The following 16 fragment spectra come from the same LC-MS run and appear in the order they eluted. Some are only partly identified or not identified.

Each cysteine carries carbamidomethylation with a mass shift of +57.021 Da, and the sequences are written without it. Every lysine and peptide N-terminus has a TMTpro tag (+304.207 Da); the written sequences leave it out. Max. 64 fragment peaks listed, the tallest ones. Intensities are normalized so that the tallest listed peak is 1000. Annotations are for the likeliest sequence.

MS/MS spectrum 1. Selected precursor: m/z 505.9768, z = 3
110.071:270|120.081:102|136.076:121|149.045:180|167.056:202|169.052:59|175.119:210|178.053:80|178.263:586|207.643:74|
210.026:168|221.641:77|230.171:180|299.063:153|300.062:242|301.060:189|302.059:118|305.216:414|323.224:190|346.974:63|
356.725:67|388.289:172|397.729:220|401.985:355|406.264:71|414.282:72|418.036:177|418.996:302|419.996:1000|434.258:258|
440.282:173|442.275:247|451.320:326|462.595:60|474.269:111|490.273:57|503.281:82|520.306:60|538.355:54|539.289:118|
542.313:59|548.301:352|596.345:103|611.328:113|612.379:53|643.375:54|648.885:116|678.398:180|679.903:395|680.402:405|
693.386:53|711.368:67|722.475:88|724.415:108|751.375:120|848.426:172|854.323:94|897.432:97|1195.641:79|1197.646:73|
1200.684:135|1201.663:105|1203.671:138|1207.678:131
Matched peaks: -
Possible identities: no confident match

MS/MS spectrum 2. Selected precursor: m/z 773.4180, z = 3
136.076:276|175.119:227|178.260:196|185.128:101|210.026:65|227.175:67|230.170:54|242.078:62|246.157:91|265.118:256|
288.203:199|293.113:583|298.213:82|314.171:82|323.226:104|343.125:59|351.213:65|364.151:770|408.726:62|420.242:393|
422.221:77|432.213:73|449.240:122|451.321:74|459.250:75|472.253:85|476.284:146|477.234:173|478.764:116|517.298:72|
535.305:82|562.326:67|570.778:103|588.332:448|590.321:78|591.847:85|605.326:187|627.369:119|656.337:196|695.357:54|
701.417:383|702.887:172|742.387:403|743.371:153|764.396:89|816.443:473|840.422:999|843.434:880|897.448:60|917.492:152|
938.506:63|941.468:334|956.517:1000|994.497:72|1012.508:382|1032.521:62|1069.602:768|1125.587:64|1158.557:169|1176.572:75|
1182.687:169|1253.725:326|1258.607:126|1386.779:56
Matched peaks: -
Possible identities: no confident match

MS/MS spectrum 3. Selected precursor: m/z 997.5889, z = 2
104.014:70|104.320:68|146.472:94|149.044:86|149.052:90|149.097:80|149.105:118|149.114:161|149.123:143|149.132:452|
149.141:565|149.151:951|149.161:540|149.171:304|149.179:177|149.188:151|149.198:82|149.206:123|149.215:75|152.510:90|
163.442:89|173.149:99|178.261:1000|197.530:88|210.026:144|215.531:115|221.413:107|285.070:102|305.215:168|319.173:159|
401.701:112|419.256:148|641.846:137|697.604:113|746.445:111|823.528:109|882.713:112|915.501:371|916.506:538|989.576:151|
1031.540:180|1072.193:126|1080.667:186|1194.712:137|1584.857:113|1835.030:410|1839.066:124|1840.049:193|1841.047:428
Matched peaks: {"y8": 915.501, "intact tag": 305.215, "y3": 319.173, "b1": 419.256}
Possible identities:
* NIKDNLQQISGR: moderate

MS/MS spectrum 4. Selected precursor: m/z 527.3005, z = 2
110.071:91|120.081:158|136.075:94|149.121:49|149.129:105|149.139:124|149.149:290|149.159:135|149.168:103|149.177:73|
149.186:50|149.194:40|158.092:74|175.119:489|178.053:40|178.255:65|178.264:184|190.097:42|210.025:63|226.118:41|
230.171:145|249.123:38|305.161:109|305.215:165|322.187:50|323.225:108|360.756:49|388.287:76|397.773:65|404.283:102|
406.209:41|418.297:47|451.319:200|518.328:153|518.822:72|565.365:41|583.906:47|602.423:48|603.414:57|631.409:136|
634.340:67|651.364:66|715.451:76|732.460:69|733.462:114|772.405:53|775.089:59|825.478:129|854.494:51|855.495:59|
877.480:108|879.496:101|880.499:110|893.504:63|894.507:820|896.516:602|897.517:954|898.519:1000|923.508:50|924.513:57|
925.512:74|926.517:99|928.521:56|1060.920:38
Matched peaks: -
Possible identities: no peptide assigned

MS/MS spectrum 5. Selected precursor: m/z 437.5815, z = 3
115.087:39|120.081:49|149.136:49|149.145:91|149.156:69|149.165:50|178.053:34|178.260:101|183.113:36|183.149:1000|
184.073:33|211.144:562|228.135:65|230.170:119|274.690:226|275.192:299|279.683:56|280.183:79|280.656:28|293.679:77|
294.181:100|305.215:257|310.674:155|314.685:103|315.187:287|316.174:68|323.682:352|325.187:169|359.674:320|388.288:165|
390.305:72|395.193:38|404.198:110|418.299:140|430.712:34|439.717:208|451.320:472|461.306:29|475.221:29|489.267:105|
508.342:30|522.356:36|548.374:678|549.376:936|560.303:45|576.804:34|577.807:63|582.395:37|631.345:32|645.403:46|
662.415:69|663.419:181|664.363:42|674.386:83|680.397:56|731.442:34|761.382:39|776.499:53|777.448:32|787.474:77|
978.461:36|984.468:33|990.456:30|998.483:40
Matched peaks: {"y1": 451.320, "intact tag": 305.215, "y4": 680.397, "b3": 631.345, "y5": 777.448, "y2": 508.342}
Possible identities:
* DNPDGGK: very weak

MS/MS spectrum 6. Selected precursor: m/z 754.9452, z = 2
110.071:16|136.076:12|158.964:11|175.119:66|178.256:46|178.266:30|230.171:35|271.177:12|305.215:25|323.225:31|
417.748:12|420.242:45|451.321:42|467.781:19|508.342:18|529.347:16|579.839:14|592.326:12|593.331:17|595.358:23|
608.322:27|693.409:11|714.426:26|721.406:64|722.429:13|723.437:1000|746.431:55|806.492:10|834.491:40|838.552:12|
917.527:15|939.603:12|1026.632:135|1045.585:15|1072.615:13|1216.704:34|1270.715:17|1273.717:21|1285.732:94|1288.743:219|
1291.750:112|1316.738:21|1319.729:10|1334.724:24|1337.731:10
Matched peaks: -
Possible identities: none found

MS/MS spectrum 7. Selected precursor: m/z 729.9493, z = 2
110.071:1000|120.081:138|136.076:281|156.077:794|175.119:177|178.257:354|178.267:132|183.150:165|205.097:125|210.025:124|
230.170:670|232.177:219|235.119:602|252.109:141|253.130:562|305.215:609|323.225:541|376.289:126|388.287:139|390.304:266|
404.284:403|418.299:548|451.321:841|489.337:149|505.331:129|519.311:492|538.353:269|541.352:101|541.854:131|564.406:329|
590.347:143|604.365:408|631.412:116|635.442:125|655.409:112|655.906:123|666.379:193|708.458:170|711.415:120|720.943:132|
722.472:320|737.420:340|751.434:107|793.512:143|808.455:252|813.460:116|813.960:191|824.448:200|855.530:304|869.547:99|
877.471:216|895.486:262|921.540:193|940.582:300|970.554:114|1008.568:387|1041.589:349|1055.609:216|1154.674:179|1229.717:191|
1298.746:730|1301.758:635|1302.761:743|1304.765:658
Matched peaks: {"y1": 451.321, "intact tag": 305.215, "b2": 519.311, "b1": 404.284, "b7": 1008.568, "b4": 737.420, "y2": 564.406, "y4": 722.472, "y6": 940.582, "b6": 895.486, "b6-H2O": 877.471, "y7": 1055.609, "b5": 824.448, "b3": 666.379, "y5": 793.512, "Imm-F": 120.081, "precursor-H2O++": 720.943, "a1": 376.289, "y3": 635.442}
Possible identities:
* VDFASALK: strong
Theoretical neutral mass: 1457.8739 Da

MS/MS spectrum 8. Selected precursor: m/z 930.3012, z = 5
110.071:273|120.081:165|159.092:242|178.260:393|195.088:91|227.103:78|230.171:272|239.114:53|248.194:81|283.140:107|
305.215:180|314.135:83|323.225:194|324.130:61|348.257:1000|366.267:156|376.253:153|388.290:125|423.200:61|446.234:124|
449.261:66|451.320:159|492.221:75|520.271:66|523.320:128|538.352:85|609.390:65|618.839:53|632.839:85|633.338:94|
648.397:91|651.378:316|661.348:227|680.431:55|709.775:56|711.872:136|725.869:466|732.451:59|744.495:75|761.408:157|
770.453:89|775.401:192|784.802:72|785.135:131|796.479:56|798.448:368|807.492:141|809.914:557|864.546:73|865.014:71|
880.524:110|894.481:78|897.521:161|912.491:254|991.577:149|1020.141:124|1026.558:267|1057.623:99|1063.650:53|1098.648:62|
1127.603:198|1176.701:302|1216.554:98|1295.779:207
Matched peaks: -
Possible identities: no peptide assigned

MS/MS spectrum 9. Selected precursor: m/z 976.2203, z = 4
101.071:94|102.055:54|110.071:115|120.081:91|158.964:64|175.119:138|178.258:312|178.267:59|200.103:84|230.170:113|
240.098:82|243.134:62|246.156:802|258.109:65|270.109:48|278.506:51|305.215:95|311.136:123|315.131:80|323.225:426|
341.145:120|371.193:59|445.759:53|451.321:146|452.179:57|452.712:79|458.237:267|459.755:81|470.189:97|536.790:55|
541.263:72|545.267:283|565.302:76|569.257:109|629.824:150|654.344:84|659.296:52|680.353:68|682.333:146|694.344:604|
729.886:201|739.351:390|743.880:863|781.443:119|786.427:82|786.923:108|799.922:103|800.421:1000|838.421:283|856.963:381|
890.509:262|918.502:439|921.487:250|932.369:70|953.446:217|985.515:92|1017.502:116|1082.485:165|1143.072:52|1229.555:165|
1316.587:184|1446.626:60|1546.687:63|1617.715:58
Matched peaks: -
Possible identities: not identified
Several fragments fit a peptide of similar m/z: FLSEHPGGEEVLLEQAGADATESFEDVGHSPDAR, charge 4, m/z 975.97; its peaks: y1 175.119, y2 246.156, y4 458.237, y5 545.267, y7 739.351, b4 781.443, y8 838.421, b5 918.502, y9 953.446, y10 1082.485, y11 1229.555, y12 1316.587, y15 1617.715

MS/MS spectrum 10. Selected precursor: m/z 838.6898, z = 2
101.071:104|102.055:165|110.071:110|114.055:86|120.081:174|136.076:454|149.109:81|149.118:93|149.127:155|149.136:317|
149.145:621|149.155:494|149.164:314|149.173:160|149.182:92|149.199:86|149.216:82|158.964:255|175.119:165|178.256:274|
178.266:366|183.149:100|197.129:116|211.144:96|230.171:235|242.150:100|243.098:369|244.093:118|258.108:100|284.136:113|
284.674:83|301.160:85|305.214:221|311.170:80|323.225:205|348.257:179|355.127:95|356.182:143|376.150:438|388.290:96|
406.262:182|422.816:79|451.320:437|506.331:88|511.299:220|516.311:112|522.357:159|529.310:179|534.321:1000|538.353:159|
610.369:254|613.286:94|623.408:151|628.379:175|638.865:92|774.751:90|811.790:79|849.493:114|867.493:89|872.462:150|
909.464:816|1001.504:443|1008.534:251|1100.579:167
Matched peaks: -
Possible identities: unknown

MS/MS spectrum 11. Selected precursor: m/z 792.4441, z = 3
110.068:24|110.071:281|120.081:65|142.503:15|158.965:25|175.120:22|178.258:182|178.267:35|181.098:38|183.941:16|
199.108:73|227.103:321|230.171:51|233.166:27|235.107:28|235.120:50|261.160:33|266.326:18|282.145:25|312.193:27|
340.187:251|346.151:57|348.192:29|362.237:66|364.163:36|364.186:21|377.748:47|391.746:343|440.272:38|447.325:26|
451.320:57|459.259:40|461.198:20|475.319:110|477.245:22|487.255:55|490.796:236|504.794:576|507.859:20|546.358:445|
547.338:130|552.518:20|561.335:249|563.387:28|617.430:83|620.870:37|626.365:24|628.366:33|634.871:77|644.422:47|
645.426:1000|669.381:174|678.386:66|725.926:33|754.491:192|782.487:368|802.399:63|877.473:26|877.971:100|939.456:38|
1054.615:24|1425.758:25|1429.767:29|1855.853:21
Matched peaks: -
Possible identities: unidentified

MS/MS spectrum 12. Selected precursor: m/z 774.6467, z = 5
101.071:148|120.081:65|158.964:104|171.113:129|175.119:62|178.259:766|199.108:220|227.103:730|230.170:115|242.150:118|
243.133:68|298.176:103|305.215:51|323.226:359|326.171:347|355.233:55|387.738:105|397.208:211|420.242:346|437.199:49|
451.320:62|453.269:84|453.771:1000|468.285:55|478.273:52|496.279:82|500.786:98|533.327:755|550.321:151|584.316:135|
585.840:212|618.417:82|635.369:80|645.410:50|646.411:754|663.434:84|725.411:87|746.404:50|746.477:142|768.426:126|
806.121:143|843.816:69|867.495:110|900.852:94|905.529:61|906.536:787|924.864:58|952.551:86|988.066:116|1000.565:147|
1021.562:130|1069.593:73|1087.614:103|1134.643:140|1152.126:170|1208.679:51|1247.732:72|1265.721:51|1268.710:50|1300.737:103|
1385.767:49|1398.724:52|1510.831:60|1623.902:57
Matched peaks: -
Possible identities: unassigned

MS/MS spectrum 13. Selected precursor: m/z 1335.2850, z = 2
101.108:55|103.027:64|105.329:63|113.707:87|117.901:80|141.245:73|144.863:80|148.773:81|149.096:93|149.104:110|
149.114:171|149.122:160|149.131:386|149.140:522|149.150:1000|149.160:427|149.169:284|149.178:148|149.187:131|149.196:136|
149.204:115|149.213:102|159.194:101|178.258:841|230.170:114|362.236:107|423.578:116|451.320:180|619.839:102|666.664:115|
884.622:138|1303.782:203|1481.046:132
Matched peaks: -
Possible identities: no reliable match

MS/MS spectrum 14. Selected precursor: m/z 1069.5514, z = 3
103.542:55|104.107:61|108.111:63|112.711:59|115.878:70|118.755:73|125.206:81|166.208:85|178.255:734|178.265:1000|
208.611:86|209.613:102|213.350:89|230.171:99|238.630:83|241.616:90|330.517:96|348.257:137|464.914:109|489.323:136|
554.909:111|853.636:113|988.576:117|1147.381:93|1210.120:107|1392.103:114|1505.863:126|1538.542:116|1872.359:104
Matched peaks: -
Possible identities: no reliable match

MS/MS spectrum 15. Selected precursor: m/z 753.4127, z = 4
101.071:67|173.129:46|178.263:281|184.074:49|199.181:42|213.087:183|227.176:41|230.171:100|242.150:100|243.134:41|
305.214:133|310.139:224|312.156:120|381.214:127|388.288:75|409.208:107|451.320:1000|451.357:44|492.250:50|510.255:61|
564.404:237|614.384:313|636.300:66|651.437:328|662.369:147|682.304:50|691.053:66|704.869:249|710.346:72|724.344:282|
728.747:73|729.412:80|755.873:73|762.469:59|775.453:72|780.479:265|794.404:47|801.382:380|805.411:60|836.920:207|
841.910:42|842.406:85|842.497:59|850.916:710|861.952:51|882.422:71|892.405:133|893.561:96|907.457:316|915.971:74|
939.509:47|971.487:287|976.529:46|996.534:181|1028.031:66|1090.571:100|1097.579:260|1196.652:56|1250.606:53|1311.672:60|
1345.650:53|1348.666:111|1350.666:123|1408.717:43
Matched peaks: -
Possible identities: unidentified

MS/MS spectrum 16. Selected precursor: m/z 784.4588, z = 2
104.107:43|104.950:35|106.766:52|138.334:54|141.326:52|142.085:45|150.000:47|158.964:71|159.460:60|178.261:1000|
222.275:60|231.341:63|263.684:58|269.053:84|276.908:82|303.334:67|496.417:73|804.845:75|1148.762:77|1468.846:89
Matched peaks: -
Possible identities: no reliable match

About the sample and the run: Organism of origin: Mus musculus. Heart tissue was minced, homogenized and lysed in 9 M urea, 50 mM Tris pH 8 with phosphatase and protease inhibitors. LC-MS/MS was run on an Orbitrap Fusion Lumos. Recorded for this sample: material: heart. Protein cleavage by trypsin. Instrument: Orbitrap Fusion Lumos (fragmentation by HCD).